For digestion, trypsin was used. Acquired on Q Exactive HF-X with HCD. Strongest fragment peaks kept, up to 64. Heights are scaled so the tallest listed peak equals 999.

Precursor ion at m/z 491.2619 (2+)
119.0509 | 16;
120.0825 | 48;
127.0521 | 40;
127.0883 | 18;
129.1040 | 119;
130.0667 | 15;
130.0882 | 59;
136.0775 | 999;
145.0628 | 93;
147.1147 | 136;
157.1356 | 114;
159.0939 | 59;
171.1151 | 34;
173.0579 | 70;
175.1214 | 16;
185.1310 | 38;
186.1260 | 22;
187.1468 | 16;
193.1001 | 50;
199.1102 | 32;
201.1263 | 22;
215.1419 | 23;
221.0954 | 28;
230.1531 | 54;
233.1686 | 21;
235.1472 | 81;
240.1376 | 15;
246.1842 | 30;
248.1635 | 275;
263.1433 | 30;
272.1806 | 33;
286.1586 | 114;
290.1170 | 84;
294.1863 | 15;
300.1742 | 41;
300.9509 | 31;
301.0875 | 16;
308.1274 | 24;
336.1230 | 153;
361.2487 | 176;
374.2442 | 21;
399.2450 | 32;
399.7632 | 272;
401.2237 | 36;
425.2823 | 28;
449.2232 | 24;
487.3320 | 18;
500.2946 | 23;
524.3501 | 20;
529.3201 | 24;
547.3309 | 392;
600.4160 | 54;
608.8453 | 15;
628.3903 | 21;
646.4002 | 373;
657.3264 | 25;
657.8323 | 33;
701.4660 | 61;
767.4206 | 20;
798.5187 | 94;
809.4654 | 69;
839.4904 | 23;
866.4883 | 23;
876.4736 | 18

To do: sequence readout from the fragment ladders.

With m/z 491.2619 and charge 2+, the precursor has a neutral mass of 980.509 Da.

y series | from C-terminus | start H2O + H+ (19.018):
y1 147.1147: +128.0969 = K
y2 248.1635: +101.0488 = T
y3 361.2487: +113.0852 = L/I
y4 547.3309: +186.0822 = W
y5 646.4002: +99.0693 = V
y6 809.4654: +163.0652 = Y
y7 866.4883: +57.0229 = G
Delta mass, final y ion to intact peptide (MH+): 115.03 = D

b series, read from the N-terminus, beginning at a proton (1.007):
b2 173.0579: +172.0506 = maybe D + G; order not shown
b3 336.1230: +163.0651 = Y

The match is the peptide DGYVWLTK. Its calculated mass is 980.497 Da. The mass differences alone cannot distinguish L from I.

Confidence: 99%
Annotated peaks: y(1)-H2O 129.1040; y(1)-NH3 130.0882; imm. Y 136.0775; a(2) 145.0628; y(1) 147.1147; imm. W 159.0939; b(2) 173.0579; int LT-CO 187.1468; int GY-CO 193.1001; int LT 215.1419; int GY 221.0954; y(2)-H2O 230.1531; int YV-CO 235.1472; y(2) 248.1635; int YV 263.1433; int WL-CO 272.1806; int VW 286.1586; int WL 300.1742; a(3) 308.1274; b(3) 336.1230; y(3) 361.2487; int VWL 399.2450; int WLT 401.2237; int YVW 449.2232; int VWLT 500.2946; y(4)-H2O 529.3201; y(4) 547.3309; y(5)-H2O 628.3903; y(5) 646.4002; y(6) 809.4654; y(7) 866.4883